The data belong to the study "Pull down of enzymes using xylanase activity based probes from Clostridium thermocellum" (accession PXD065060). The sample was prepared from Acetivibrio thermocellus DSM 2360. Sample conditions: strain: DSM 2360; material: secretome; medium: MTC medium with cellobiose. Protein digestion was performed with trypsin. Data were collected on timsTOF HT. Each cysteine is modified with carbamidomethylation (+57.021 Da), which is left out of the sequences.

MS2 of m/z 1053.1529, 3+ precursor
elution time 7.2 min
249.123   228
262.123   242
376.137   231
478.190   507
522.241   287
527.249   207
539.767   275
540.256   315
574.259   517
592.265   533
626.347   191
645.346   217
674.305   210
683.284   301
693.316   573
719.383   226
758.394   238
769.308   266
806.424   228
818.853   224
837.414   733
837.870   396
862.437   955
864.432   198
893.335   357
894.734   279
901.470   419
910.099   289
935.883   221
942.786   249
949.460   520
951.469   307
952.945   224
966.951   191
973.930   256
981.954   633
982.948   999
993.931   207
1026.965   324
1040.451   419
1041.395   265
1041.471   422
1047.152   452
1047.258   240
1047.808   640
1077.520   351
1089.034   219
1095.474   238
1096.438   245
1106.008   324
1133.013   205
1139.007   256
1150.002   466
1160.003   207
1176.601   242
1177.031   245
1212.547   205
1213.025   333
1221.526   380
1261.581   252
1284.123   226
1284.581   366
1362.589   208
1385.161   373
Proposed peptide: EFNSITCEN(deam)EMKPDATLVQSGSTNTNIR
Confidence: favoured
Other candidates: EFNSITCENEMKPDATLVQSGSTNTNIR via the M+1 peak, outside chance
Fragment annotation, taking the likeliest candidate: a2 at 249.12, b4 at 478.19, b5-NH3 at 574.26, y12(2+) at 645.35, b6-H2O at 674.31, y16(2+) at 837.41, y8 at 862.44, y17(2+) at 901.47, y9 at 949.46, p-H2O(3+) at 1047.15, y10 at 1077.52, y20(2+) at 1089.03, b9 at 1096.44, y11 at 1176.60, b21(2+) at 1177.03